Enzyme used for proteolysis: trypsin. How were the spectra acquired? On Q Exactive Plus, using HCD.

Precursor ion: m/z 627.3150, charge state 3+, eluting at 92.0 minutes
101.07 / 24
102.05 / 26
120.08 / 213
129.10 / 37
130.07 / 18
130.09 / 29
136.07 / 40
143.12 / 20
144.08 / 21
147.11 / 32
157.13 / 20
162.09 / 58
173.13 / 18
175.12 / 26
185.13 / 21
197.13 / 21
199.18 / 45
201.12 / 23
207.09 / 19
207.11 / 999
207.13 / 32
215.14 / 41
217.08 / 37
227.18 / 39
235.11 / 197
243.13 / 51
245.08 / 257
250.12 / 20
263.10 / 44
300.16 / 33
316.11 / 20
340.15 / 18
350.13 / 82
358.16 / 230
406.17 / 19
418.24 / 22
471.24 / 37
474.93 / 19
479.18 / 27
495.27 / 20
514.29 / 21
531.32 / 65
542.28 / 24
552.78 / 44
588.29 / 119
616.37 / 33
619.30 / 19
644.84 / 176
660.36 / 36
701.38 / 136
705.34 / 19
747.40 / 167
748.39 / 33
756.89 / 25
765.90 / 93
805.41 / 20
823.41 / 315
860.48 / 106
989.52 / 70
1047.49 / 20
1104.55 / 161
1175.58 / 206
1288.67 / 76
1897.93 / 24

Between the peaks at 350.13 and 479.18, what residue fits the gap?
Subtraction gives 129.05, which matches the residue mass of glutamate (E) (129.04).

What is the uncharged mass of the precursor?
The expression (m/z − 1.00728) × 3 evaluates to 1878.923 Da.

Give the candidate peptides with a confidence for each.
SFDELLADELSELRDK
Estimated confidence: 99%
Competing matches: none found

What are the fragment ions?
207.11 (a2) | 823.41 (y14 2+) | 245.08 (DE internal) | 358.16 (DEL internal) | 120.08 (imm(F)) | 1175.58 (y10) | 235.11 (b2) | 644.84 (y11 2+) | 747.40 (y6) | 1104.55 (y9) | 701.38 (y12 2+) | 588.29 (y10 2+) | 860.48 (y7) | 765.90 (y13 2+) | 350.13 (b3) | 1288.67 (y11) | 989.52 (y8) | 531.32 (y4) | 243.13 (EL internal) | 199.18 (LL-CO internal) | 263.10 (FD internal) | 552.78 (y9 2+) | 215.14 (EL-CO internal) | 227.18 (LL internal) | 217.08 (SE internal) | 471.24 (DELL internal) | 129.10 (y1-H2O) | 660.36 (y5) | 300.16 (LAD internal) | 147.11 (y1) | 130.09 (y1-NH3) | 479.18 (b4) | 102.05 (imm(E)) | 756.89 (y13-H2O 2+) | 201.12 (LS internal) | 418.24 (y3) | 185.13 (LA internal) | 495.27 (y8 2+) | 316.11 (ADE internal) | 157.13 (LA-CO internal) | 705.34 (b6) | 173.13 (LS-CO internal) | 340.15 (DEL-H2O internal)

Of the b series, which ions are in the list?
b2, b3, b4 and b6.

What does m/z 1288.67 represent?
Assignment for m/z 1288.67: y11, i.e. the last 11 residues (LADELSELRDK), charge 1+.

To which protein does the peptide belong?
THUMP domain-containing protein (AXG93_2752s2300, A0A176VUW6), residues 190 to 205 (shared; other genes: 1).

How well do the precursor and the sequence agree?
Theoretical m/z = 627.3143, thus error = +1.1 ppm.